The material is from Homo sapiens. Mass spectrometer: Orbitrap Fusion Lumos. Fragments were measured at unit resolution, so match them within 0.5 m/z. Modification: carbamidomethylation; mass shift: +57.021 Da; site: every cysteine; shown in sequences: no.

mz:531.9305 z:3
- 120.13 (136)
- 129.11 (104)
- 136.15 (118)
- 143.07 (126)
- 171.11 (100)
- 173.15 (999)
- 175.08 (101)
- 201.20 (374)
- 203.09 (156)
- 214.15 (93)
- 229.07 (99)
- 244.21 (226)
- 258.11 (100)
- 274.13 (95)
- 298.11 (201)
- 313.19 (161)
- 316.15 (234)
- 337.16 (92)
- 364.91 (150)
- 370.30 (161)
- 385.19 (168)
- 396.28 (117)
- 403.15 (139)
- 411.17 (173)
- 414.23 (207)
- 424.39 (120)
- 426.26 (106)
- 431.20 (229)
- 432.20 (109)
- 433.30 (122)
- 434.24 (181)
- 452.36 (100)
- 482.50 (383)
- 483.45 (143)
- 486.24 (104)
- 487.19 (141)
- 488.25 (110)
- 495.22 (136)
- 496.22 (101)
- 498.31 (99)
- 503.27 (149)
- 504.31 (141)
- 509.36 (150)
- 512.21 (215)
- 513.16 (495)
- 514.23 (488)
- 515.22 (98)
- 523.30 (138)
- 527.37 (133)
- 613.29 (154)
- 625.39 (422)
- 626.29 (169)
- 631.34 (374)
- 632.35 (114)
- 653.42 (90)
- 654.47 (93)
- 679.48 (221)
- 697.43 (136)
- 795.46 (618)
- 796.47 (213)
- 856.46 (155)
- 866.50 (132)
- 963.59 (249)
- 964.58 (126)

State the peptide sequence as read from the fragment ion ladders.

A precursor at m/z 531.9305 with charge 3+ means a neutral mass of 1592.770 Da.

Beginning at water plus a proton (19.018), read the y ions from the C-terminus:
y2 244.21: +225.19 = a gap that may be K/Q + P (this step gives no order)
y? 411.17: +166.96 = an unread stretch
y? 512.21: +101.04 = T
y? 625.39: +113.18 = L/I
y? 795.46: +170.07 = a gap that may be A + V, or G + L/I (this step gives no order)
y? 866.50: +71.04 = A
y? 963.59: +97.09 = P
Last y ion to whole peptide (MH+): 630.19 = an unread stretch

b series, read from the N-terminus, starting from a proton (1.007):
b2 201.20: +200.19 = a gap that may be A + E, or L/I + S, or T + V (this step gives no order)
b3 316.15: +114.95 = D
b4 403.15: +87.00 = S
b6 631.34: +228.19 = a gap that may be D + L/I, or E + V, or M + P, or N + N (this step gives no order)
b? 856.46: +225.12 = a gap that may be K/Q + P (this step gives no order)

Between the cleavages of b 856.46 and y 795.46, by the precursor mass: 57.14 = G
Between the cleavages of b 856.46 and y 625.39, by the precursor mass: 112.93 = L/I

These steps get as far as [200.19 Da]DS[228.19 Da]PAGLLT[166.96 Da][225.19 Da], leaving the gaps open. L = Leu or Ile.

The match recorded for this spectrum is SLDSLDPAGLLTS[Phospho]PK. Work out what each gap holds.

200.19: SL, 200.116 by calculation
228.19: LD, 228.111 by calculation
166.96: S[Phospho], 166.998 by calculation
225.19: PK, 225.148 by calculation
The peptide's calculated mass is 1592.770 Da.

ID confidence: 98%
Fragment matches:
y1-H2O: 129.11
a2: 173.15
b2: 201.20
y2: 244.21
y3-H3PO4 or y5^2: 313.19
b3: 316.15
b7^2: 364.91
b4-H2O: 385.19
b4: 403.15
y3: 411.17
y4-H3PO4: 414.23
y9^2: 482.50
y4-NH3: 495.22
b5-H2O: 498.31
y4: 512.21
y5-H3PO4: 527.37
b6-H2O: 613.29
y5: 625.39
y5 isotope: 626.29
b6: 631.34
b6 isotope: 632.35
y13^2 or y7-H3PO4: 697.43
y7: 795.46
y7 isotope: 796.47
b9: 856.46
y8: 866.50
y9: 963.59
y9 isotope: 964.58